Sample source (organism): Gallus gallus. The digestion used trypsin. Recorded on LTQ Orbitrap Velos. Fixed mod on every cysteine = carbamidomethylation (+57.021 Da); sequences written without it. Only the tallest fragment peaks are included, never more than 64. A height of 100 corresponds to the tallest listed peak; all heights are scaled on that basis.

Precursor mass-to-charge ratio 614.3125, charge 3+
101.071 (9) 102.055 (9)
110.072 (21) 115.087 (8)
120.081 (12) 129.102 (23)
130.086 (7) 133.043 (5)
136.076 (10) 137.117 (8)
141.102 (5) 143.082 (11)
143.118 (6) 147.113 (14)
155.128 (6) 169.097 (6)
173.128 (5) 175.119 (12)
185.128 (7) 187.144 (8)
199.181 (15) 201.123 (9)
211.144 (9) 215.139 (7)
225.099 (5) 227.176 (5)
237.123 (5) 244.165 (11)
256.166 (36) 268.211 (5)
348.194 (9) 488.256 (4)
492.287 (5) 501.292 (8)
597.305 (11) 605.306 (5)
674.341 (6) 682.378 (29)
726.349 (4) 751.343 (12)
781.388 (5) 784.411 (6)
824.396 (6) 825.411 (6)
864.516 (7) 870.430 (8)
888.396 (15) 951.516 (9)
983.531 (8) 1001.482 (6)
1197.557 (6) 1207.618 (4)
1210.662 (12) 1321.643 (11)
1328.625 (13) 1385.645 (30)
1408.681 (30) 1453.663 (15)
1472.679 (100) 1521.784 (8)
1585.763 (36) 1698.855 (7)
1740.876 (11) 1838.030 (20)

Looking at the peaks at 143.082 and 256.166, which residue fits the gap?
Gap 113.084: leucine or isoleucine (L/I), residue mass 113.084.

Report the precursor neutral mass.
The calculation (m/z − 1.00728) × 3 returns 1839.916 Da.

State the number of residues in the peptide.
Number of residues: 17.

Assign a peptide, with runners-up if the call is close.
AALISGPETLHAQM[Oxidation]TER
Certainty: 0.99

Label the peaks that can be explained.
mz,ion
101.071,imm(Q)
102.055,imm(E)
110.072,imm(H)
115.087,a2
143.082,b2
173.128,internal-IS-CO
175.119,y1
185.128,internal-AL
187.144,internal-TL-CO
199.181,internal-LI-CO
201.123,internal-IS
215.139,internal-TL
227.176,internal-LI
256.166,b3
751.343,y6
824.396,y7-CH4SO
888.396,y7
1001.482,y8
1321.643,y12-CH4SO
1328.625,y11
1385.645,y12
1408.681,y13-CH4SO
1472.679,y13
1585.763,y14
1698.855,y15

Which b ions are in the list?
b2 and b3.

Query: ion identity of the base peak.
m/z 1472.679 is y13: the last 13 residues (SGPETLHAQMTER), charge 1+.